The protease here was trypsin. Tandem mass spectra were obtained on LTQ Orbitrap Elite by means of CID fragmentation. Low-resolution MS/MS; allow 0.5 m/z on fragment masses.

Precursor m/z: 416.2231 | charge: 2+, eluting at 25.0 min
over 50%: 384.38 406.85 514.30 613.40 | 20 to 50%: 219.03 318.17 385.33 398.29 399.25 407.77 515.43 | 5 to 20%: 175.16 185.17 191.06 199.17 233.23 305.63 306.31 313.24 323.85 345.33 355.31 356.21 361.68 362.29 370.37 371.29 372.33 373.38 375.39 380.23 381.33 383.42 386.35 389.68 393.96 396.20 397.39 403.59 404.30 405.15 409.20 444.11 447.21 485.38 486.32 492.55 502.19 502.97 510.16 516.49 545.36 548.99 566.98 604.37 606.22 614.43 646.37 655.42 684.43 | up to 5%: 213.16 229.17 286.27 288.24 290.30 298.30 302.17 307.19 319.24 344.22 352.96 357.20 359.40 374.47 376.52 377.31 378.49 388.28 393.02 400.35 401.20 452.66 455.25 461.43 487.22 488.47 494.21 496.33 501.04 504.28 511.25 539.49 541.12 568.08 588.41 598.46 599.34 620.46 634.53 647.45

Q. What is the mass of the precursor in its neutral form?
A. 830.432 Da, where the mass equals 2 times (m/z − 1.00728).

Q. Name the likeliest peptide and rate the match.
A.
#1 M[Oxidation]AVEPLR: 99%

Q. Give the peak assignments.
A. p-H2O++ 406.85, y4 514.30, y5 613.40, b3 318.17, b2 219.03, y4 isotope 515.43, y5 isotope 614.43, a2 191.06, b4 447.21, y6 684.43, y1 175.16, y4-H2O 496.33, y2 288.24